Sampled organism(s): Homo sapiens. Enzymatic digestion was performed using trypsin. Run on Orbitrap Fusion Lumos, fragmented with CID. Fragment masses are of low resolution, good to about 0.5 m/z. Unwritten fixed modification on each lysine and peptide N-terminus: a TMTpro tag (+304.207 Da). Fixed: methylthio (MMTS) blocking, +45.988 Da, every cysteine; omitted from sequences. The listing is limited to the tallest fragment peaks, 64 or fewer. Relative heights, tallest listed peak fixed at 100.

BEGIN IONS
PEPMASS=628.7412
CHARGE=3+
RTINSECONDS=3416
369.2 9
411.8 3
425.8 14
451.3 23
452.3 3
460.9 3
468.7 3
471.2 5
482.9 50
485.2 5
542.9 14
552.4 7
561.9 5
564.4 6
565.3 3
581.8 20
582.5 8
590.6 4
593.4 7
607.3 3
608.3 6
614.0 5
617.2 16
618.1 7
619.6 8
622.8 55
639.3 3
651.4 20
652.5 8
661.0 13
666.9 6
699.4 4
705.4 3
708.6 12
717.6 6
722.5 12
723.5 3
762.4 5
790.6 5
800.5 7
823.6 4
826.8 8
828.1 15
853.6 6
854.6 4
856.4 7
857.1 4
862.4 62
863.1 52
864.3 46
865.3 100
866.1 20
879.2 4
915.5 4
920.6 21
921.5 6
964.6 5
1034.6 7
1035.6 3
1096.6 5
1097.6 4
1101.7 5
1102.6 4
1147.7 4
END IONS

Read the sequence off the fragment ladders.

The neutral mass calculated from the precursor m/z 628.7412 and charge 3+ is 1883.202 Da.

y fragments, read from the C-terminus, starting with one water and one proton (19.018):
y1 451.3: +432.3 = K(+304.21)
y2 564.4: +113.1 = L/I
y3 651.4: +87.0 = S
y4 722.5: +71.1 = A
y5 823.6: +101.1 = T
y6 920.6: +97.0 = P
y7 1034.6: +114.0 = N
y8 1147.7: +113.1 = L/I
Remaining mass between the last y ion and MH+: 736.5 = K(+304.21) with the terminal +304.21

Matched to KINPTASLK, 1883.203 Da calc. The ladders do not distinguish L from I.

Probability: 99%
Annotation: 622.8: parent-H2O^3+, 482.9: b3^2+, 451.3: y1, 920.6: y6, 651.4: y3, 581.8: b5^2+, 617.2: b6^2+, 425.8: b2^2+, 661.0: b7^2+, 722.5: y4, 708.6: b8-H2O^2+, 369.2: b1^2+, 652.5: y3 iso1, 1034.6: y7, 717.6: b8^2+, 564.4: y2, 921.5: y6 iso1, 964.6: b3, 1147.7: y8, 823.6: y5, 460.9: y6^2+, 452.3: y1 iso1, 1035.6: y7 iso1, 723.5: y4 iso1